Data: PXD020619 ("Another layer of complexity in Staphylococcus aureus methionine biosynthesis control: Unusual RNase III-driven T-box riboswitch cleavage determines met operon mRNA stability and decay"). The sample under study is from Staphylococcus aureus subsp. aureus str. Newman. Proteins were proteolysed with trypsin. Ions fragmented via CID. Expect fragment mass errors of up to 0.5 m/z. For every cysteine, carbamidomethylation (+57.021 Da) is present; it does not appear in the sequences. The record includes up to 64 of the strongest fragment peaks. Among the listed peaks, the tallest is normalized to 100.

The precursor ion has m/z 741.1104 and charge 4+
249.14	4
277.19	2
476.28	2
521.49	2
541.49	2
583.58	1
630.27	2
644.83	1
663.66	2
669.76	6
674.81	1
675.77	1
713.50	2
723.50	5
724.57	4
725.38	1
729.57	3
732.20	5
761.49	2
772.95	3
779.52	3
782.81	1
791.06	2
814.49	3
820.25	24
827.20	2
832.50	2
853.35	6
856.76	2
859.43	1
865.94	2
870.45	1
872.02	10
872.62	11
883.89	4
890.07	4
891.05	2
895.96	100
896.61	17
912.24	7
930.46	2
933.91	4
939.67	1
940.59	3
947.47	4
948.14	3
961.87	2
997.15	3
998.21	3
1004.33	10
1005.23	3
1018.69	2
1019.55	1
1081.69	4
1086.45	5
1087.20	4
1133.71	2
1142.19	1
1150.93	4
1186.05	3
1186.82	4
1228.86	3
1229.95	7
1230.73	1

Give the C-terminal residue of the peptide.
K (lysine).

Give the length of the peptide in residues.
25 residues.

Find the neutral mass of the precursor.
From (m/z − 1.00728) × 4 we get 2960.412 Da.

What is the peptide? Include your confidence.
YLAGVSAQYESEVVYHNMEK[Label:13C(6)15N(2)]ELEEK[Label:13C(6)15N(2)]
Certainty: 0.99

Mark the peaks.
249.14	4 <a2>
277.19	2 <b2>
476.28	2 <none>
521.49	2 <none>
541.49	2 <none>
583.58	1 <none>
630.27	2 <none>
644.83	1 <none>
663.66	2 <none>
669.76	6 <none>
674.81	1 <none>
675.77	1 <none>
713.50	2 <none>
723.50	5 <none>
724.57	4 <none>
725.38	1 <none>
729.57	3 <none>
732.20	5 <none>
761.49	2 <none>
772.95	3 <none>
779.52	3 <none>
782.81	1 <none>
791.06	2 <none>
814.49	3 <none>
820.25	24 <y20+++>
827.20	2 <none>
832.50	2 <none>
853.35	6 <none>
856.76	2 <none>
859.43	1 <none>
865.94	2 <none>
870.45	1 <none>
872.02	10 <y22+++>
872.62	11 <none>
883.89	4 <none>
890.07	4 <none>
891.05	2 <none>
895.96	100 <y23+++>
896.61	17 <y14++>
912.24	7 <none>
930.46	2 <none>
933.91	4 <none>
939.67	1 <none>
940.59	3 <y15++>
947.47	4 <none>
948.14	3 <none>
961.87	2 <none>
997.15	3 <none>
998.21	3 <none>
1004.33	10 <none>
1005.23	3 <none>
1018.69	2 <none>
1019.55	1 <none>
1081.69	4 <none>
1086.45	5 <none>
1087.20	4 <none>
1133.71	2 <none>
1142.19	1 <none>
1150.93	4 <none>
1186.05	3 <y19++>
1186.82	4 <none>
1228.86	3 <none>
1229.95	7 <none>
1230.73	1 <none>

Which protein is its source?
Iron-sulfur cluster assembly SufBD family protein SAV0846 (SAV0846, Q99VF9), residues 115 to 139.

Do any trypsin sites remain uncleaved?
Missed sites: 0.

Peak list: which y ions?
y14, y15, y19, y20, y22 and y23.

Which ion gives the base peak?
The ion y23+++ gives the peak at m/z 895.96; it corresponds to the last 23 residues (AGVSAQYESEVVYHNMEKELEEK), charge 3+.